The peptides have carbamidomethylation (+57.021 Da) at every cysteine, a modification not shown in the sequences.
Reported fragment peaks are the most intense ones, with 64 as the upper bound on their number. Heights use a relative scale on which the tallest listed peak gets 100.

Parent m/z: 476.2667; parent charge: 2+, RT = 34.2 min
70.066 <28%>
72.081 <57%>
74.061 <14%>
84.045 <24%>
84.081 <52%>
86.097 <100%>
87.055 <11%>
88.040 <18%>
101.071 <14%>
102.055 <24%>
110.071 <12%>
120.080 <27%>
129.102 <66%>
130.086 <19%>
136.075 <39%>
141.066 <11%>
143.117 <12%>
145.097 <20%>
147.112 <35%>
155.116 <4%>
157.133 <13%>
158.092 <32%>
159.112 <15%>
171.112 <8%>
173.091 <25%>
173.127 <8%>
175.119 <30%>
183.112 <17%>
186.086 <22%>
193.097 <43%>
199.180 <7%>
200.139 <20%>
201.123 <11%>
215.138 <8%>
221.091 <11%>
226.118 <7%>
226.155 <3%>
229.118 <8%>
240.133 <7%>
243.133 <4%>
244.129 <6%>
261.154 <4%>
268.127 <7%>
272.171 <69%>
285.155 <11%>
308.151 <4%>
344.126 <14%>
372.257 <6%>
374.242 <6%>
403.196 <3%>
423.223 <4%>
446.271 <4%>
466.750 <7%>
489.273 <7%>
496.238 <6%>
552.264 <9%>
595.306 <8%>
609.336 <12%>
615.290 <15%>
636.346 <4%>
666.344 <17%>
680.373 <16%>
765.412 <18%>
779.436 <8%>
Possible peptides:
1. TAVAYAISR [firm]
Molecular formula: C42H70N12O13
Monoisotopic mass: 950.5185 Da
Precursor error: +0.3 ppm
Bonds covered: 5 of 8
Protein: Importin N-terminal domain-containing protein (A0A7M7Q0L3)
Protein's organism: Nasonia vitripennis
Precursor neutral mass: 950.519 Da
Residues the ladder does not order: T1-A2, A6-S8
Peak identities:
175.12 → y1
446.27 → y4
609.34 → y5
680.37 → y6
779.44 → y7
173.09 → b2
158.09 → y1-NH3
74.06 → a1
145.10 → a2
72.08 → imm. V
86.10 → imm. L/I
136.08 → imm. Y

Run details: The sample material stems from Nasonia vitripennis. Peptides were generated by digestion with trypsin. The instrument was Q Exactive HF.